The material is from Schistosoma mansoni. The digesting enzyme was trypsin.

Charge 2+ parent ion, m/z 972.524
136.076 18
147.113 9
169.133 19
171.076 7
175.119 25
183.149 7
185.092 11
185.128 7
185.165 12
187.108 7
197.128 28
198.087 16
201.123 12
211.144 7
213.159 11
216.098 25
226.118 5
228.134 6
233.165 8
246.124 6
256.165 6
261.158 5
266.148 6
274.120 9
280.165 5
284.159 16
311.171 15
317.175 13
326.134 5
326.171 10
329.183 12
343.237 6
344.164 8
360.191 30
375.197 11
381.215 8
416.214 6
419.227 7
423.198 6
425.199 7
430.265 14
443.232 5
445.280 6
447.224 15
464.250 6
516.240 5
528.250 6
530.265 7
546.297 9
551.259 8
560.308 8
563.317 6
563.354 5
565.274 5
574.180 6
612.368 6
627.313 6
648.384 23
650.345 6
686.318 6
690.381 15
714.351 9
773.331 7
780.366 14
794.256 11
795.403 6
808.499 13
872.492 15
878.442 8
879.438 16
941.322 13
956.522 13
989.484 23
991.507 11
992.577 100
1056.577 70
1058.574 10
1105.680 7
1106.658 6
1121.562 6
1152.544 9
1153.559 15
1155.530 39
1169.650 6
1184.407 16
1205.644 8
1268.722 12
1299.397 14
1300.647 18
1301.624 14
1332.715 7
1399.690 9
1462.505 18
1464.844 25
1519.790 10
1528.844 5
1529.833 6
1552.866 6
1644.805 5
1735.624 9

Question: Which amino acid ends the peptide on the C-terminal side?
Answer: Lysine [K].

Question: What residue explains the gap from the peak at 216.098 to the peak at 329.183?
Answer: Taking the difference yields 113.085, in agreement with leucine or isoleucine (L/I), residue mass 113.084.

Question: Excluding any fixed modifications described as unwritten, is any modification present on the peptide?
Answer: Yes (oxidation on M13).

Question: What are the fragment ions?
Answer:
y1: 147.113
y3: 343.237
y4: 430.265
y8: 872.492
y10: 1056.577
y11: 1169.650
y12: 1332.715
y14: 1528.844
b2: 216.098
b3: 329.183
b4: 416.214
y6-CH4SO: 612.368
y10-CH4SO: 992.577
y12-CH4SO: 1268.722
y14-CH4SO: 1464.844
b2-H2O: 198.087
b3-H2O: 311.171
imm Y: 136.076

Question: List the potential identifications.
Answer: NTISPVYIPSPVM(+15.99)VSPVK (prob. 0.90)

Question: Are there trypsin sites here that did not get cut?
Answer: No, none.

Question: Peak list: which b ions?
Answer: b2, b3 and b4.

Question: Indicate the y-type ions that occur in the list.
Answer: y1, y3, y4, y8, y10, y11, y12 and y14.

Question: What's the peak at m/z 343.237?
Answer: It is y3 at m/z 343.237: the last 3 residues (PVK), charge 1+.